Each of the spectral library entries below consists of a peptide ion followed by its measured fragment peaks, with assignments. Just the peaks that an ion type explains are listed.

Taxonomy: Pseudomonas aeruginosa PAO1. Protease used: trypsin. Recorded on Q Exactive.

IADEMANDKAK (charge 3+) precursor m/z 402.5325
> 84.045|57 [immonium E-H2O]
> 84.081|118 [immonium K-NH3]
> 86.097|999 [immonium L/I]
> 102.055|93 [immonium E]
> 104.053|205 [immonium M]
> 129.102|208 [y1-H2O]
> 130.086|26 [y1-NH3]
> 147.113|87 [y1]
> 157.133|162 [a2]
> 159.076|83 [int(AD-CO)]
> 185.128|101 [b2]
> 187.071|135 [int(AD)]
> 217.082|130 [int(DE-CO)]
> 245.077|161 [int(DE)]
> 316.114|113 [int(ADE)]
> 346.244|55 [y3]
> 389.199|47 [y7^2]
> 444.716|102 [y8-H2O^2]
> 461.271|69 [y4]
> 511.234|85 [y9^2]
> 546.751|93 [y10^2]
> 575.314|138 [y5]
> 646.353|230 [y6]
> 777.394|167 [y7]
Estimated confidence: 0.99